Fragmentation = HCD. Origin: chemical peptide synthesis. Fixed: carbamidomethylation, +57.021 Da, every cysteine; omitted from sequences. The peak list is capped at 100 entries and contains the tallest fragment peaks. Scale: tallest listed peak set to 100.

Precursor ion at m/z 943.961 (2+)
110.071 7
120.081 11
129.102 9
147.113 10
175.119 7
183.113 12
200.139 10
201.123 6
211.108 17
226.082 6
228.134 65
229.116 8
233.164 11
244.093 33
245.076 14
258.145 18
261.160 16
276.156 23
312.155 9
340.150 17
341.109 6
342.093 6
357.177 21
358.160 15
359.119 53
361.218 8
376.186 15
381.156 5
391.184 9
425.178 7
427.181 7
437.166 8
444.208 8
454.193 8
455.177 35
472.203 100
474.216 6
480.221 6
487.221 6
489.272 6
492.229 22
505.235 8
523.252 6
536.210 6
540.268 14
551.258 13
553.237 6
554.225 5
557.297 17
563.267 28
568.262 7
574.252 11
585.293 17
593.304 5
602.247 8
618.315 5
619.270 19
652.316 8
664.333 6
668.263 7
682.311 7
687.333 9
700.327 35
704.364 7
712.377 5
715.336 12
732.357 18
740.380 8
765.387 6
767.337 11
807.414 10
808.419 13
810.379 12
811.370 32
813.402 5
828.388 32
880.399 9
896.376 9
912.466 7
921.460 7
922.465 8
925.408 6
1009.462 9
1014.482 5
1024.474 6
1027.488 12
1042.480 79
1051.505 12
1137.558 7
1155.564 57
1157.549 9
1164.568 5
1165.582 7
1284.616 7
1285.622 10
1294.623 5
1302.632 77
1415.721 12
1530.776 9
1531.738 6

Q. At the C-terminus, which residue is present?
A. It is lysine (K).

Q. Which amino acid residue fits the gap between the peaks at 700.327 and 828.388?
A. The distance between the peaks is 128.061, which fits the residue mass of glutamine (Q), 128.059.

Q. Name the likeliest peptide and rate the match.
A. LNEDIFIVDQHATDEK
Estimated probability: 99%
Next best: nothing close

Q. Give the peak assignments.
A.
110.071: imm(H)
120.081: imm(F)
129.102: y1-H2O+
147.113: y1+
200.139: a2+
211.108: b2-NH3+
226.082: internal NE-H2O
228.134: b2+
233.164: internal IF-CO
244.093: internal NE
245.076: internal ED
258.145: y2-H2O+
261.160: internal IF
276.156: y2+
340.150: b3-NH3+
341.109: internal NED-H2O
357.177: b3+
358.160: internal EDI
359.119: internal NED
376.186: internal DIF
391.184: y3+
425.178: internal HATD
444.208: a4+
454.193: b4-H2O+
455.177: b4-NH3+
472.203: b4+
474.216: y4-H2O+
480.221: internal VDQH
489.272: internal DIFI
492.229: y4+
557.297: a5+
563.267: y5+
568.262: b5-NH3+
585.293: b5+
682.311: y6-H2O+
700.327: y6+
704.364: a6+
715.336: b6-NH3+
732.357: b6+
810.379: y7-H2O+
828.388: y7+
925.408: y8-H2O+
1024.474: y9-H2O+
1042.480: y9+
1137.558: y10-H2O+
1155.564: y10+
1284.616: y11-H2O+
1285.622: y11-H2O+ iso1
1302.632: y11+
1415.721: y12+